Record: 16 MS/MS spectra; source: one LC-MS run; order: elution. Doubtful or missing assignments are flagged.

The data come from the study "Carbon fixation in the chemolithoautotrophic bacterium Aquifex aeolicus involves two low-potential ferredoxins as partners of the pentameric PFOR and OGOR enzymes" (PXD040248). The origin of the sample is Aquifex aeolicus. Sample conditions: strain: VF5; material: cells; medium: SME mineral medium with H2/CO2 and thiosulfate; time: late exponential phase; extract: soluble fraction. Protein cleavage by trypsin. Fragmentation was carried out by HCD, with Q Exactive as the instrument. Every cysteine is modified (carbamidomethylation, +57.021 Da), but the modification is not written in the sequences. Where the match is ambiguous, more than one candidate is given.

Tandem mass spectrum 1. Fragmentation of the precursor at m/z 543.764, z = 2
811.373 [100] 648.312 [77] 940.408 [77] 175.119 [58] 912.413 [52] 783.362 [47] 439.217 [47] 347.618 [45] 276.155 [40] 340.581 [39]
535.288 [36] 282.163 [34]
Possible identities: {"NRDYVYEK": "90%"}
Marked peaks:
276.155	y2
439.217	y3
648.312	b5
811.373	b6
940.408	b7

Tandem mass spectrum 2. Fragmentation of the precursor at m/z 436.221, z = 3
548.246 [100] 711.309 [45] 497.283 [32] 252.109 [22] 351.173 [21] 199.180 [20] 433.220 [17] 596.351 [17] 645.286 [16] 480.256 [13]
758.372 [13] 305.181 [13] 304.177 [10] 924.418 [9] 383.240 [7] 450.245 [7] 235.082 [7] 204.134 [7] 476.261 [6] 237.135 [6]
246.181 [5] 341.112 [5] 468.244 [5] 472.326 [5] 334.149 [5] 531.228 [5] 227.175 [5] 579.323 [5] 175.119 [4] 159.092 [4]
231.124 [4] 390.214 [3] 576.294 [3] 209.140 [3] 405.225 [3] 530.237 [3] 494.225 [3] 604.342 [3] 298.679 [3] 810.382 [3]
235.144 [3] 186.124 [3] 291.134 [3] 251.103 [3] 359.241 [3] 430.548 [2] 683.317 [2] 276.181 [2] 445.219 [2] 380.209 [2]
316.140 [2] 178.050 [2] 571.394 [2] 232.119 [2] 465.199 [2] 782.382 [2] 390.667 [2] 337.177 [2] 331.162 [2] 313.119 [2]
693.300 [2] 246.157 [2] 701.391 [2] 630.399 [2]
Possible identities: {"RFEDYVNHVK": "99%"}
Marked peaks:
209.140	int. HV-CO
237.135	int. HV
246.181	y2
252.109	int. NH
276.181	a2
298.679	y5++
304.177	b2
380.209	y6++
383.240	y3
405.225	a3
430.548	precursor-NH3+++
433.220	b3
450.245	int. VNHV
480.256	y4-NH3
497.283	y4
530.237	b4-H2O
548.246	b4
579.323	y5-NH3
596.351	y5
683.317	a5
693.300	b5-H2O
711.309	b5
782.382	a6
810.382	b6
924.418	b7

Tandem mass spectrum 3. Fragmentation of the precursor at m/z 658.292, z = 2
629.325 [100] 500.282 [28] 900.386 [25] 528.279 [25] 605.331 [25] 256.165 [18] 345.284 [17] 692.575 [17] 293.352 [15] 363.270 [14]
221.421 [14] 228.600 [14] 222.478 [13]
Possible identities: {"AALCTNEYM[+15.9949]AR": "60%"}
Marked peaks:
256.165	b3
900.386	y7

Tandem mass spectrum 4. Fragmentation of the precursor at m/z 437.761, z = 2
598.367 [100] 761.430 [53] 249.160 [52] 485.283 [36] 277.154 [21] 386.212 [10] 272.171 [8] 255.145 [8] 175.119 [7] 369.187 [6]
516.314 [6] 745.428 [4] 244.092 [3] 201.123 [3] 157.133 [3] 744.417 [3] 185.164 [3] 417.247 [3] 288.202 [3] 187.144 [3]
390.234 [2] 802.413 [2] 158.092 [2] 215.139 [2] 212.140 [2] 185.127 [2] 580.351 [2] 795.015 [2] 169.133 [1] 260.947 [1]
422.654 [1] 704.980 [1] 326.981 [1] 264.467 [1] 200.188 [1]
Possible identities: {"IYLVNPR": "99%"}
Marked peaks:
158.092	y1-NH3
175.119	y1
249.160	a2
255.145	y2-NH3
272.171	y2
277.154	b2
369.187	y3-NH3
386.212	y3
390.234	b3
485.283	y4
598.367	y5
761.430	y6

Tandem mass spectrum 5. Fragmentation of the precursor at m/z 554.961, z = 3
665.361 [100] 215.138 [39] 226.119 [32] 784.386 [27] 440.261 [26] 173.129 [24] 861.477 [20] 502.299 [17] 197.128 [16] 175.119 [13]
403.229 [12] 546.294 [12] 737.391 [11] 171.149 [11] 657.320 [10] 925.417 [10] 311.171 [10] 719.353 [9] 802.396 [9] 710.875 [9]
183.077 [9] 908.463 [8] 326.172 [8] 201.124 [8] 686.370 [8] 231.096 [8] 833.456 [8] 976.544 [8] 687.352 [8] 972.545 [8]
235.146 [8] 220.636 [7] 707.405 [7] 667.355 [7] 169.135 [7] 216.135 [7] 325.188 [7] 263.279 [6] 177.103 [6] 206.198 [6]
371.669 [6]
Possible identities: {"EITESKNPVYVVER": "90%"}
Marked peaks:
169.135	int. PV-CO
175.119	y1
197.128	int. PV
215.138	a2
216.135	int. SK
231.096	int. TE
311.171	int. NPV
326.172	b3-H2O
403.229	y3
502.299	y4
665.361	y5
710.875	y12++
784.386	b7-H2O
802.396	b7
861.477	y7

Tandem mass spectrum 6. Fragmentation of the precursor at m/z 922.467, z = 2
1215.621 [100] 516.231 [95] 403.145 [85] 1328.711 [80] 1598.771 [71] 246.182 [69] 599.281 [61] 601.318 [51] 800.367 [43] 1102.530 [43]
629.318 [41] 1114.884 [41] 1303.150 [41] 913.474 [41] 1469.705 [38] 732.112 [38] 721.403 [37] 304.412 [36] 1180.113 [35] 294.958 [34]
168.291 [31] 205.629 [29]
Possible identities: {"SGEEIIIEERSPEEVK": "90%"}
Marked peaks:
246.182	y2
403.145	b4
516.231	b5
601.318	y5
629.318	b6
721.403	y12++
913.474	precursor-H2O++
1102.530	y9
1215.621	y10
1328.711	y11
1469.705	b13
1598.771	b14

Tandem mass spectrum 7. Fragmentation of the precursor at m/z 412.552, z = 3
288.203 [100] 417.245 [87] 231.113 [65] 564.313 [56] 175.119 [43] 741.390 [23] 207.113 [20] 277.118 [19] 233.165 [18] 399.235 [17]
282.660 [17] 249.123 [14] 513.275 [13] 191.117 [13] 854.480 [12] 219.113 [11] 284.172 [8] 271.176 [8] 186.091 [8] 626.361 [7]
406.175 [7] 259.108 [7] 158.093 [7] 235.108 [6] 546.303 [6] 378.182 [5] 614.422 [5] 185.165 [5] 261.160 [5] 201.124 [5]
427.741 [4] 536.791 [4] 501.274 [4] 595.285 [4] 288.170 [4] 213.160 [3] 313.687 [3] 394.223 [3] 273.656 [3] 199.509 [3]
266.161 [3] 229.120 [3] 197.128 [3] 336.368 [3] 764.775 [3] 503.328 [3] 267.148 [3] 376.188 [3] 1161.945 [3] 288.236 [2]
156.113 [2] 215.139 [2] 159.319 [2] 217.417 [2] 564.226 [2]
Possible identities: {"YAFLDLTQHK": "99%"}
Marked peaks:
207.113	a2
235.108	b2
266.161	y2-H2O
267.148	y2-NH3
284.172	y2
313.687	y5++
427.741	y7++
501.274	y8++
513.275	y4
536.791	y9++
626.361	y5
741.390	y6
854.480	y7

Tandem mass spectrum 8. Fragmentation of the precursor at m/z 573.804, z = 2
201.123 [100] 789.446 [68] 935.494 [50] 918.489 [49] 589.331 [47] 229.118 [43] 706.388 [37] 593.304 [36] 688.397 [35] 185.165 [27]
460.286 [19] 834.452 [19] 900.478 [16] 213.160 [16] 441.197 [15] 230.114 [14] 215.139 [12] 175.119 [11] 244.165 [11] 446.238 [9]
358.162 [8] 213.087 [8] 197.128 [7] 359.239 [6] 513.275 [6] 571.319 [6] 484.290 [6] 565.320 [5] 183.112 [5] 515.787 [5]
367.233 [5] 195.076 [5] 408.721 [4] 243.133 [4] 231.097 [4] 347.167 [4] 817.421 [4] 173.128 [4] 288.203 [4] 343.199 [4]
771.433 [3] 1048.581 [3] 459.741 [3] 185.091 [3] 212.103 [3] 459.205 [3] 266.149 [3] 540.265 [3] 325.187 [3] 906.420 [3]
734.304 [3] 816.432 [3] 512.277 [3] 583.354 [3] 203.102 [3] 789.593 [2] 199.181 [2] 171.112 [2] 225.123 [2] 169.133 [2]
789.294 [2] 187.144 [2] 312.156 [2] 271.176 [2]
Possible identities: {"DLETVETALR": "99%"}
Marked peaks:
175.119	y1
201.123	a2
203.102	int. ET-CO
213.087	int. ET-H2O
215.139	int. LE-CO
225.123	int. LE-H2O
229.118	b2
231.097	int. ET
243.133	int. LE
271.176	y2-NH3
288.203	y2
358.162	b3
359.239	y3
441.197	b4-H2O
459.205	b4
459.741	y8++
460.286	y4
540.265	b5-H2O
571.319	y5-H2O
589.331	y5
688.397	y6
771.433	y7-H2O
789.446	y7
900.478	y8-H2O
918.489	y8

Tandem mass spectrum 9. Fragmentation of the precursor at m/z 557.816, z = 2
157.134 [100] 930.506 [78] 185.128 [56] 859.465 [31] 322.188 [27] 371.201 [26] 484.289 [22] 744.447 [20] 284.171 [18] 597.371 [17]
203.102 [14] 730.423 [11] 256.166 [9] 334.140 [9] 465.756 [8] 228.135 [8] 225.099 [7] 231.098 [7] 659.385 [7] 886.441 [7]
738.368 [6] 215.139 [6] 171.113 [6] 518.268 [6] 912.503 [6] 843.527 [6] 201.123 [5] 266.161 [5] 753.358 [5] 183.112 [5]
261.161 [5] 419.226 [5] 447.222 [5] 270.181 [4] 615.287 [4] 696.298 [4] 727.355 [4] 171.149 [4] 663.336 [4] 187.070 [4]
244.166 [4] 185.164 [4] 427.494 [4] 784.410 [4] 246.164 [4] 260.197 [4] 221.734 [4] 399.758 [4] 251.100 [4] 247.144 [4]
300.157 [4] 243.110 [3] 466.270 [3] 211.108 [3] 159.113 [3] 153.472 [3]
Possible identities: {"ALADFILSHK": "99%"}
Marked peaks:
157.134	a2
183.112	int. LS-H2O
185.128	b2
187.070	int. AD
201.123	int. LS
225.099	int. SH
256.166	b3
261.161	int. FI
266.161	y2-H2O
284.171	y2
300.157	int. LAD
334.140	int. ADF
371.201	y3
447.222	int. LADF
465.756	y8++
466.270	y4-H2O
484.289	y4
518.268	b5
597.371	y5
744.447	y6
859.465	y7
912.503	y8-H2O
930.506	y8

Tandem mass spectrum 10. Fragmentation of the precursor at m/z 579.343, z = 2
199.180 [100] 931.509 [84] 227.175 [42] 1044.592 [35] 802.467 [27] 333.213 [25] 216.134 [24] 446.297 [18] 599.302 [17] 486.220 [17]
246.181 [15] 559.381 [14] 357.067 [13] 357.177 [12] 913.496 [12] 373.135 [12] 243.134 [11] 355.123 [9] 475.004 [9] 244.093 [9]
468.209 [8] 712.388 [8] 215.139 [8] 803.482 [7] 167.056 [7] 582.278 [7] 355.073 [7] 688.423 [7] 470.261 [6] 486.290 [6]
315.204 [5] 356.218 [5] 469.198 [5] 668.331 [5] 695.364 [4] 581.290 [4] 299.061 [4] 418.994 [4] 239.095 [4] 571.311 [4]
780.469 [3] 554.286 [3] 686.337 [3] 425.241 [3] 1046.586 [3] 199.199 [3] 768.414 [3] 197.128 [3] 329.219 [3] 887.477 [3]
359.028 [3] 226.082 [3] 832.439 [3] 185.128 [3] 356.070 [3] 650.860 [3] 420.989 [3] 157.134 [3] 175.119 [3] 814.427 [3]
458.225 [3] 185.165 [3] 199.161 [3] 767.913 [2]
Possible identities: {"ILENELLSKV": "99%"}
Marked peaks:
199.180	a2
215.139	int. LE-CO
216.134	int. SK
226.082	int. EN-H2O
227.175	b2
243.134	int. LE
244.093	int. EN
246.181	y2
315.204	y3-H2O
329.219	int. LSK
333.213	y3
355.123	int. ENE-H2O
356.218	b3
357.177	int. LEN
373.135	int. ENE
446.297	y4
470.261	b4
486.220	int. LENE
559.381	y5
571.311	a5
581.290	b5-H2O
582.278	b5-NH3
599.302	b5
688.423	y6
695.364	b6-NH3
712.388	b6
802.467	y7
913.496	y8-H2O
931.509	y8
1044.592	y9

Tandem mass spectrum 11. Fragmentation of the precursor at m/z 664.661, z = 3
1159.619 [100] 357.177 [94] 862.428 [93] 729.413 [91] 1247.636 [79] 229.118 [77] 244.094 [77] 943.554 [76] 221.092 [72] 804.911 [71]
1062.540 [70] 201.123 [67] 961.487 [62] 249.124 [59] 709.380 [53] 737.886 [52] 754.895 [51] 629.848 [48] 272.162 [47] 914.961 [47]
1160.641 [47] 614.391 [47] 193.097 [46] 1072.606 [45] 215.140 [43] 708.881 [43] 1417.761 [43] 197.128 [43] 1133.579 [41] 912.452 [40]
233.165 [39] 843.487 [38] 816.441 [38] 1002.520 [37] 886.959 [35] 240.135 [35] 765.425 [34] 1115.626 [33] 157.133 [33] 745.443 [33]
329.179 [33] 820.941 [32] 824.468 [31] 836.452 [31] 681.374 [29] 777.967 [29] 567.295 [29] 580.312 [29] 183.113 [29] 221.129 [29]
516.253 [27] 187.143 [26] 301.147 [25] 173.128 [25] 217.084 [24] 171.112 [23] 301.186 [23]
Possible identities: {"YGYTFINATVTDIDRDK": "99%"}
Marked peaks:
193.097	a2
221.092	b2
272.162	int. ATV
567.295	y10++
804.911	y14++
862.428	y7
914.961	y16++
961.487	y8
1062.540	y9
1133.579	y10
1247.636	y11

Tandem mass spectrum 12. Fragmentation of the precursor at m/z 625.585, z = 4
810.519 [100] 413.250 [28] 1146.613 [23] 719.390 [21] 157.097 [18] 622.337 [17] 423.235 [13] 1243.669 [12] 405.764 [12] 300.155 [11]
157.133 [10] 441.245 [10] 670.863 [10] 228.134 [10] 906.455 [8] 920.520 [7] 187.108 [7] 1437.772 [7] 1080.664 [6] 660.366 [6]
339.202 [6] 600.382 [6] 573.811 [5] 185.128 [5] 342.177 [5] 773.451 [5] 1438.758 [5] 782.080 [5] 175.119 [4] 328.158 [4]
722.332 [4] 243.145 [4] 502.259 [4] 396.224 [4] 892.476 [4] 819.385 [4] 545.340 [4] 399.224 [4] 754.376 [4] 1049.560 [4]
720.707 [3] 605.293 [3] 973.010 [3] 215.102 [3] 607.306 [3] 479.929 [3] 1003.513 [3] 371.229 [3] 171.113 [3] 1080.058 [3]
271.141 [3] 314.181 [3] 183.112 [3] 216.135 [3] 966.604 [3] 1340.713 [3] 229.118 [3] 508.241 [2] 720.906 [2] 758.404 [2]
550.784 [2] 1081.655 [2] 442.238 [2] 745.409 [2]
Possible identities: {"GVALDVYSKEPPPPEFIDELKR": "99%"}
Marked peaks:
157.097	b2
175.119	y1
228.134	b3
300.155	int. ALD
371.229	int. ELK
399.224	int. VALD
479.929	y12+++
508.241	int. YSKE
545.340	y4
573.811	y9++
622.337	y10++
660.366	y5
670.863	y11++
719.390	y12++
773.451	y6
920.520	y7
973.010	y16++
1049.560	y8
1080.058	y18++
1146.613	y9
1243.669	y10
1340.713	y11
1437.772	y12
Probable second peptide in the scan: GLGGGVPIGAILAR/2 at m/z 625.88, with b2 171.113, b5 342.177, b6 441.245, y6 600.382, y8 810.519, y10 966.604

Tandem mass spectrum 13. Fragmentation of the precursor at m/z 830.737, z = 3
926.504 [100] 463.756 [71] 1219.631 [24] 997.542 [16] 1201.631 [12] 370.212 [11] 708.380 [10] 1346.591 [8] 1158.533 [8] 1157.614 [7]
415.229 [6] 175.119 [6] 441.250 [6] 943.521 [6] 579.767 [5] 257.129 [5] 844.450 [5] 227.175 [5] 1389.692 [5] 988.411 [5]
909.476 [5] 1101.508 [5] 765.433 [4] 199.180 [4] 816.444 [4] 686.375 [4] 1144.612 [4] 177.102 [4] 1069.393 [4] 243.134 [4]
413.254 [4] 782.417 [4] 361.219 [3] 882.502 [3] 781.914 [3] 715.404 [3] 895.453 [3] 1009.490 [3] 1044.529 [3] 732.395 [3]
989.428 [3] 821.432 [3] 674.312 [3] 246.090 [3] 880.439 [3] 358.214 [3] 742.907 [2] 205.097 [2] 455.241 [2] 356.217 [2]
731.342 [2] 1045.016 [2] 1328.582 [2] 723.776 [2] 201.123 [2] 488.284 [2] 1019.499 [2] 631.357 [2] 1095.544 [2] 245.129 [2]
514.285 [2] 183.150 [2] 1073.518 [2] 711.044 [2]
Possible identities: {"ILESACGPCIGMGFAPPTNGVSVR": "99%"}
Marked peaks:
175.119	y1
177.102	int. GF-CO
199.180	a2
205.097	int. GF
227.175	b2
243.134	int. LE
246.090	int. GMG
356.217	b3
361.219	y3
415.229	y8++
455.241	y9-NH3++
463.756	y9++
514.285	b5
631.357	y6
674.312	b6
731.342	b7
732.395	y7
880.439	y17++
909.476	y9-NH3
926.504	y9
988.411	b9
997.542	y10
1073.518	a10
1101.508	b10
1144.612	y11
1158.533	b11
1201.631	y12
1328.582	b13-H2O
1346.591	b13
1389.692	y14

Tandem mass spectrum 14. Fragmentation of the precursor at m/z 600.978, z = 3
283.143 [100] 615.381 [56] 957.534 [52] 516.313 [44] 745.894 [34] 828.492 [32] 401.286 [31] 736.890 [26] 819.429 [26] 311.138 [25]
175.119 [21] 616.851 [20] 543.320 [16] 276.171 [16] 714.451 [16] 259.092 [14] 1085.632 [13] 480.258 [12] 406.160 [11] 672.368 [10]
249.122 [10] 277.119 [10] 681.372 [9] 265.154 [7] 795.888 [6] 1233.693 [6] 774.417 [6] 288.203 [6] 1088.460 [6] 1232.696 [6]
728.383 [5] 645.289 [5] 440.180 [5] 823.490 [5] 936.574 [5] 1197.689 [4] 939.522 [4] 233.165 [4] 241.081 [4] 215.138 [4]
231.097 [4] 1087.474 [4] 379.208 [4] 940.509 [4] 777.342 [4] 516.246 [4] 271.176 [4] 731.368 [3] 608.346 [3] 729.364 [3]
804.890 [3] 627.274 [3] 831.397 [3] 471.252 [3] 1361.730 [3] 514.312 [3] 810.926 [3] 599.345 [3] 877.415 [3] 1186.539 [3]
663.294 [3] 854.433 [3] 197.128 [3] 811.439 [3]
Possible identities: {"YFEEFKENVVDLLR": "99%"}
Marked peaks:
175.119	y1
231.097	int. EE-CO
241.081	int. EE-H2O
249.122	int. FE-CO
259.092	int. EE
271.176	y2-NH3
276.171	int. FK
277.119	int. FE
283.143	a2
288.203	y2
311.138	b2
401.286	y3
406.160	int. FEE
440.180	b3
471.252	int. KENV
516.313	y4
543.320	y9++
615.381	y5
616.851	y10++
672.368	y11-H2O++
681.372	y11++
714.451	y6
736.890	y12-H2O++
745.894	y12++
819.429	y13++
828.492	y7
939.522	y8-H2O
940.509	y8-NH3
957.534	y8
1085.632	y9
1087.474	b8
1186.539	b9
1232.696	y10
1233.693	y10 isotope
1361.730	y11

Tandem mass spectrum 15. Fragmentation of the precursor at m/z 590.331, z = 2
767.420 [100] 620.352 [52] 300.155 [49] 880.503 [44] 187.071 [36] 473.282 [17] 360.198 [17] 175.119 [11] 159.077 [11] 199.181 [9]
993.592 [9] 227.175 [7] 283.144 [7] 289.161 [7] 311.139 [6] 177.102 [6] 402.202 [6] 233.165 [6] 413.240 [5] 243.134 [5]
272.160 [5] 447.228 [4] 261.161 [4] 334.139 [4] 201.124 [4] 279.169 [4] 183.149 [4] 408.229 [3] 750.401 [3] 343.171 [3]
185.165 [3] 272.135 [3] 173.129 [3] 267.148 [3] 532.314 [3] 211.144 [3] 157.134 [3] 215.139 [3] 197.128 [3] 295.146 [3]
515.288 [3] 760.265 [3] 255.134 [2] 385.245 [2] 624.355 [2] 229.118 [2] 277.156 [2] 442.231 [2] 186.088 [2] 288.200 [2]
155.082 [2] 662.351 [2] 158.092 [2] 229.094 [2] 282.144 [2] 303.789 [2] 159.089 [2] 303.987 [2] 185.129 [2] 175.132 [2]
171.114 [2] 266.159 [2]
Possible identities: {"GELLFFLANR": "99%"}
Marked peaks:
157.134	int. LA-CO
158.092	y1-NH3
159.077	a2
175.119	y1
185.129	int. LA
186.088	int. AN
187.071	b2
199.181	int. LL-CO
215.139	int. EL-CO
227.175	int. LL
233.165	int. LF-CO
243.134	int. EL
261.161	int. LF
267.148	int. FF-CO
272.135	y2-NH3
272.160	a3
282.144	b3-H2O
289.161	y2
295.146	int. FF
300.155	b3
343.171	y3-NH3
360.198	y3
385.245	a4
408.229	int. LFF
413.240	b4
473.282	y4
620.352	y5
767.420	y6
880.503	y7
993.592	y8

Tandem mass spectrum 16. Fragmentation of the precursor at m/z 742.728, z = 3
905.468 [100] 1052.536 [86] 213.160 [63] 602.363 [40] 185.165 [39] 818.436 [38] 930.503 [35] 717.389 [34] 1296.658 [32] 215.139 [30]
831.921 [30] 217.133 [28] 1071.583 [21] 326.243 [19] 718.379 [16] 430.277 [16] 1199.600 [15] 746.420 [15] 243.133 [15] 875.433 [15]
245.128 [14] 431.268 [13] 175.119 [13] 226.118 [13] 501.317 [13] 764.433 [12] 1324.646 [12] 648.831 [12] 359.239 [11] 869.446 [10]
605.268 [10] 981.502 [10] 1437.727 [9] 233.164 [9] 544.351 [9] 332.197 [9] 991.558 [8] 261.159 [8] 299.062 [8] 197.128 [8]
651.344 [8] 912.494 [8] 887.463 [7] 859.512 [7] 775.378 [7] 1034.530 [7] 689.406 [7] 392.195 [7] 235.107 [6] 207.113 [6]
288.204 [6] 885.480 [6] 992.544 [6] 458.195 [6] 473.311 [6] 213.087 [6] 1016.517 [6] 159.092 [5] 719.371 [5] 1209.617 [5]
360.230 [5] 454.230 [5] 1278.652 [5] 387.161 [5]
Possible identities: {"IVIFAGGTGNPFFSTDTAAALR": "90%"}
Marked peaks:
175.119	y1
185.165	a2
207.113	int. FS-CO
213.160	b2
217.133	int. PF-CO
233.164	int. IF-CO
235.107	int. FS
245.128	int. PF
261.159	int. IF
288.204	y2
326.243	b3
332.197	int. IFA
359.239	y3
360.230	int. VIF
392.195	int. PFF
430.277	y4
431.268	int. VIFA
473.311	b4
501.317	y5
544.351	b5
602.363	y6
648.831	y12++
717.389	y7
818.436	y8
887.463	y9-H2O
905.468	y9
912.494	b10-H2O
930.503	b10
1034.530	y10-H2O
1052.536	y10
1199.600	y11
1278.652	y12-H2O
1296.658	y12